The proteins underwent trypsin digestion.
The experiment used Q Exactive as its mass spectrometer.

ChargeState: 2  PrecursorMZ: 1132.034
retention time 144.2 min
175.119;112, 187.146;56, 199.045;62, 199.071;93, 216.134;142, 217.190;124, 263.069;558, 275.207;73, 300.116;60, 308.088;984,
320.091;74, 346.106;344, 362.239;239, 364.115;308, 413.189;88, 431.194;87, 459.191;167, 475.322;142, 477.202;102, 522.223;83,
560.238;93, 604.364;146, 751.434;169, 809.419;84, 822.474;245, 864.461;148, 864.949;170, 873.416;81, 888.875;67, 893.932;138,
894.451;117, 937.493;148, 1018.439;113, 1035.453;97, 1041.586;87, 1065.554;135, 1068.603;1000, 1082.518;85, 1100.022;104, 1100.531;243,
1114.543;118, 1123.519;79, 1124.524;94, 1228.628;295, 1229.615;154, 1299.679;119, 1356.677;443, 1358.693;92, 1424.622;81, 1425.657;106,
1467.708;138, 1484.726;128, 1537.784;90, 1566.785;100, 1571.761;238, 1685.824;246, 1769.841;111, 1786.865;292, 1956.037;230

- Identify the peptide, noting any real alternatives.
  #1 M[Oxidation]DTITNSQGAYQDAFEISKK (0.99)

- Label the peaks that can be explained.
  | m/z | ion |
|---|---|
| 275.207 | y2 |
| 362.239 | y3 |
| 475.322 | y4 |
| 604.364 | y5 |
| 751.434 | y6 |
| 822.474 | y7 |
| 937.493 | y8 |
| 1065.554 | y9 |
| 1228.628 | y10 |
| 1299.679 | y11 |
| 1356.677 | y12 |
| 1484.726 | y13 |
| 1571.761 | y14 |
| 1685.824 | y15 |
| 1786.865 | y16 |
| 893.932 | y16²⁺ |
| 263.069 | b2 |
| 364.115 | b3 |
| 477.202 | b4 |
| 1035.453 | b10 |
| 1467.708 | y13-NH3 |
| 1769.841 | y16-NH3 |
| 199.071 | b2-CH4SO |
| 300.116 | b3-CH4SO |
| 346.106 | b3-H2O |
| 459.191 | b4-H2O |
| 560.238 | b5-H2O |
| 1123.519 | prec-NH3²⁺ |
| 216.134 | int(SK) |

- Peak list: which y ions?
  y2, y3, y4, y5, y6, y7, y8, y9, y10, y11, y12, y13, y14, y15 and y16.

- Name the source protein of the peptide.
  Tyrosine 3-monooxygenase/tryptophan 5-monooxygenase activation protein, theta polypeptide a (ywhaqa, Q7ZUM0), residues 139 to 158.

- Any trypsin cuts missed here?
  Total missed: 1 (after K19).